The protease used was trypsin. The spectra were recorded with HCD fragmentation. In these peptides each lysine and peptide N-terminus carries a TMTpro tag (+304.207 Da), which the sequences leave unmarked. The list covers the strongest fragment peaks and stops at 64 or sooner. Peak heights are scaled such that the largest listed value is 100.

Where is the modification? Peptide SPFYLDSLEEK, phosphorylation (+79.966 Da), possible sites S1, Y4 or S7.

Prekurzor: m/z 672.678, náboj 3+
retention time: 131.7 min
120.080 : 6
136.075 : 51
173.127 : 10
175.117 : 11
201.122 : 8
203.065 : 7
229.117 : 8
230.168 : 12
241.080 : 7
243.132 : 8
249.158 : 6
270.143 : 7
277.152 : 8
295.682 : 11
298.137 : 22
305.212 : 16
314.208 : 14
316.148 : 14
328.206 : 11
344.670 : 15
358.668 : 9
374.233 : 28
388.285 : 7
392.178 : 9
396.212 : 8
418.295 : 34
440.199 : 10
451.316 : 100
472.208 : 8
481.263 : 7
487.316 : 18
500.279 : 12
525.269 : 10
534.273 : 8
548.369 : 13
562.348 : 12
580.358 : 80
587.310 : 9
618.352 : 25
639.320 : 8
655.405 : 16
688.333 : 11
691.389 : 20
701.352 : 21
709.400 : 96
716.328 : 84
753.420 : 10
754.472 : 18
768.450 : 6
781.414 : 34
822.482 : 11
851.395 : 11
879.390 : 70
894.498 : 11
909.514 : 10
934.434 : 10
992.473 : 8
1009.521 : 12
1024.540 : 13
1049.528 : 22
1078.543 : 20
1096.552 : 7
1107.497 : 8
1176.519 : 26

The site that agrees with b1+ at 472.208 and b3+ at 716.328 is S1 and not Y4. Evidence: b3+ at 716.328, b4+ at 879.390 and y6+ at 1024.540. Fits S1. Does not fit S7. The modification sits at S1, so the peptide is S(+79.97)PFYLDSLEEK.

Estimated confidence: high, 99%
Identified fragments:
m/z 451.316: y1+
m/z 709.400: y3+
m/z 716.328: b3+
m/z 580.358: y2+
m/z 879.390: b4+
m/z 136.075: imm Y
m/z 781.414: b4-H3PO4+
m/z 1176.519: b7-H2O+
m/z 618.352: b3-H3PO4+
m/z 298.137: internal-LDS-H2O
m/z 691.389: y3-H2O+
m/z 305.212: cleaved tag
m/z 316.148: internal-LDS
m/z 1024.540: y6+
m/z 562.348: y2-H2O+
m/z 1009.521: b6-H3PO4+
m/z 851.395: a4+
m/z 822.482: y4+
m/z 894.498: b5-H3PO4+
m/z 688.333: a3+
m/z 909.514: y5+
m/z 173.127: internal-SL-CO
m/z 392.178: internal-YLD
m/z 472.208: b1+
m/z 277.152: internal-YL
m/z 201.122: internal-SL
m/z 992.473: b5+
m/z 243.132: internal-LE
m/z 1107.497: b6+
m/z 229.117: internal-LD
m/z 203.065: internal-DS
m/z 1096.552: b7-H3PO4+
m/z 120.080: imm F
m/z 249.158: internal-YL-CO